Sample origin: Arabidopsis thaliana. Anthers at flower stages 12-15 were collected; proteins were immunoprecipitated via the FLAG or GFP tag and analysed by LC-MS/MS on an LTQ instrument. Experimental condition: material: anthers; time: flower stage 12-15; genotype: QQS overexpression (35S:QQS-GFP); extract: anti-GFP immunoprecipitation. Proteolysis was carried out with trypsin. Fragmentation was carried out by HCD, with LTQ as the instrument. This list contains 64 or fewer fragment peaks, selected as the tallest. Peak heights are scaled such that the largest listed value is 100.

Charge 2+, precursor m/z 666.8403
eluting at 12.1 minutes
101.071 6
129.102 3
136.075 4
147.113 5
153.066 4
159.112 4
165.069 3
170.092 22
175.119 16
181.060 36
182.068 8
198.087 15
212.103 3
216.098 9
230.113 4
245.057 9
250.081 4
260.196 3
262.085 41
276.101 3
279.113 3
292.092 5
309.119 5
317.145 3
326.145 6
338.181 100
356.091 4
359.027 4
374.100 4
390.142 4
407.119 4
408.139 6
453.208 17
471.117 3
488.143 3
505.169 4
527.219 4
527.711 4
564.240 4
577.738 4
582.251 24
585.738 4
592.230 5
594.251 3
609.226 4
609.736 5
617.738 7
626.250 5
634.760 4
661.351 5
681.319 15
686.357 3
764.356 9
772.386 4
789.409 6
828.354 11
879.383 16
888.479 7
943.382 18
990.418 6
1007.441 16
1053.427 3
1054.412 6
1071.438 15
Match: TNTQVQAASDAVK
Confidence: 0.90
Alternative assignments: none
PTMs: none; Molecular formula: C54H93N17O22; Precursor mass error: -1.5 ppm; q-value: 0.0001; Neutral mass: 1331.666 Da; Order not shown by the fragments: T1-N2, A7-V12
Ions assigned: 198.087 -> b2-H2O, 216.098 -> b2, 888.479 -> y9, 101.071 -> Imm-Q, 789.409 -> y8, 147.113 -> y1, 661.351 -> y7, 772.386 -> y8-NH3, 317.145 -> b3, 129.102 -> y1-H2O